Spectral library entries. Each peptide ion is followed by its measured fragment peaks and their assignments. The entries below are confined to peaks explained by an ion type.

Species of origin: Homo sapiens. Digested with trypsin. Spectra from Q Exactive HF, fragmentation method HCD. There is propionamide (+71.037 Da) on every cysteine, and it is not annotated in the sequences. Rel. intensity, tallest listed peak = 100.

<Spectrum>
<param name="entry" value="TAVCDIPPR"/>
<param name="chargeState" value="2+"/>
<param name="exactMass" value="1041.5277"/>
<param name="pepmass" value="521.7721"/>
<moz>74.061 86.097 88.040 143.117 145.097 158.093 171.113 173.092 175.119 246.127 272.168 274.122 290.081 351.214 352.198 369.225 386.195 389.149 403.165 435.730 482.310 597.337 870.448</moz>
<RelativeIntensity>17 77 7 17 59 4 9 99 41 13 18 12 13 5 14 100 14 17 6 5 69 54 41</RelativeIntensity>
<annotation>"a1+" "imm. L/I" "imm. D" "internal-AV-CO" "a2+" "y1-NH3+" "internal-AV" "b2+" "y1+" "internal-VC-CO" "y2+" "internal-VC" "internal-CD" "y3-H2O+" "y3-NH3+" "y3+" "y6++" "internal-VCD" "internal-CDI" "y7++" "y4+" "y5+" "y7+"</annotation>
</Spectrum>
How sure: almost certain, 99%